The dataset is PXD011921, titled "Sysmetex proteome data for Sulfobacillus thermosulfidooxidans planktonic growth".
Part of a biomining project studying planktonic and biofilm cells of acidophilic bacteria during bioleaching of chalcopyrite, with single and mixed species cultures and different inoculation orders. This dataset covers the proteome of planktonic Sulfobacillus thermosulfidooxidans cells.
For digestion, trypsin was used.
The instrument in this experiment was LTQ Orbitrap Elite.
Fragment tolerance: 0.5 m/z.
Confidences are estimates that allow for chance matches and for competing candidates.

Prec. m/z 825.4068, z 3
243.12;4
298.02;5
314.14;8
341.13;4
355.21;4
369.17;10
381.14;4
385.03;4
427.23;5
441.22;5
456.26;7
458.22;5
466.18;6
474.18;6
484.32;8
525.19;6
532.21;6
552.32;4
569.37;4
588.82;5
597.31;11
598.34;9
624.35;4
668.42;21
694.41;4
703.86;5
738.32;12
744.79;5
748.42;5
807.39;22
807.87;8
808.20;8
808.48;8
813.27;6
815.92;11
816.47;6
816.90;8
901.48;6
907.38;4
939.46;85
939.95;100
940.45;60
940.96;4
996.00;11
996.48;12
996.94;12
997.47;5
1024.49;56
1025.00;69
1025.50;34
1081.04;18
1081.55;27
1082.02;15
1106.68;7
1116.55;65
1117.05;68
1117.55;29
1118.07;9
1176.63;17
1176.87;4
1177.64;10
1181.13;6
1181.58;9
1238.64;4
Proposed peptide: IEALGLPEEEEERQIEEAFSR
Probability: 99%
Modified residues: none | Monoisotopic mass: 2473.1973 Da | Precursor mass error: +0.5 ppm | Explained intensity: 35% | Backbone bonds with an ion: 10 of 20 | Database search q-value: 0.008 | Neutral mass: 2473.199 Da | Residues the ladder does not order: E11-R13, Q14-I15, E16-R21
Explained peaks: y15^2 (939.46); y19^2 (1116.55); y17^2 (1024.49); b10 (1081.55); y18^2 (1081.04); y6 (738.32); b6 (597.31); y16^2 (996.00); b3 (314.14); b5 (484.32); a5 (456.26); b10-H2O^2 (532.21); y20^2 (1181.13); b5-H2O (466.18); b13^2 (748.42); b4 (427.23); b2 (243.12); a6 (569.37); b7 (694.41)